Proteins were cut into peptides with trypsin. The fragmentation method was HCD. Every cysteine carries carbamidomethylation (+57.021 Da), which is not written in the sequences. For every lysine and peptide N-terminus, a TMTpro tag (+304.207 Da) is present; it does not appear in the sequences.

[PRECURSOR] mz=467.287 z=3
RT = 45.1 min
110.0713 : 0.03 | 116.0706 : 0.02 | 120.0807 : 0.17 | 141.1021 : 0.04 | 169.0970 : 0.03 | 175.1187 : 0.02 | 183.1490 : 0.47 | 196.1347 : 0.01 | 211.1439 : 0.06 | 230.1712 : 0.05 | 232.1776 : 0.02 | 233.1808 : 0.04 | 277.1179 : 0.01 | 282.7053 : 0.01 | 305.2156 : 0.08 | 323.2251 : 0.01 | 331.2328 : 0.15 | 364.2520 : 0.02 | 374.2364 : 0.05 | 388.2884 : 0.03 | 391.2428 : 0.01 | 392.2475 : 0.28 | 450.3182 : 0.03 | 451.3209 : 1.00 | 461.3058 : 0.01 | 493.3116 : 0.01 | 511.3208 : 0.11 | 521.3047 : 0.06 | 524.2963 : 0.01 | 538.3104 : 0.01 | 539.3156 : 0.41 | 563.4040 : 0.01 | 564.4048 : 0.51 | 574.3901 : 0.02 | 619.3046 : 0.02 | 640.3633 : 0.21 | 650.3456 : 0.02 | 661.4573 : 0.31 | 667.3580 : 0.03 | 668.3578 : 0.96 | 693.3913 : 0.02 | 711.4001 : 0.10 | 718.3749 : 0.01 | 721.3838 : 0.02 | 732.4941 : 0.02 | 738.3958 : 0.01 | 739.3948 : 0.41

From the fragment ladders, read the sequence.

The neutral mass is 1398.839 Da for the 3+ precursor at m/z 467.287.

y-ion ladder, read starting at the C-terminus, from H2O plus a proton (19.018):
y1 451.3209: +432.3031 = K(+304.21)
y2 564.4048: +113.0839 = L/I
y3 661.4573: +97.0525 = P
y4 732.4941: +71.0368 = A
Whole peptide (MH+) minus the last y ion: 667.35 = a gap, not read here

b ladder, starting at 1.007 for a proton, read from the N-terminus:
b1 392.2475: +391.2402 = S with the terminal +304.21
b2 539.3156: +147.0681 = F
b3 668.3578: +129.0422 = E
b4 739.3948: +71.0370 = A
From the last b ion to the whole peptide (MH+ - H2O): 642.44 = a gap, not read here

The matched sequence, SFEAPIK, has a theoretical mass of 1398.837 Da. The ladders do not distinguish L from I.

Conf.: confident
Assigned peaks: Imm-F (120.0807) | int(AP-CO) (141.1021) | int(AP) (169.0970) | int(PI-CO) (183.1490) | int(PI) (211.1439) | int(FE) (277.1179) | y2²⁺ (282.7053) | tag ion (305.2156) | y3²⁺ (331.2328) | a1 (364.2520) | b1 (392.2475) | y1 (451.3209) | a2 (511.3208) | b2-H2O (521.3047) | b2 (539.3156) | y2 (564.4048) | a3 (640.3633) | b3-H2O (650.3456) | y3 (661.4573) | b3 (668.3578) | a4 (711.4001) | b4-H2O (721.3838) | y4 (732.4941) | b4 (739.3948)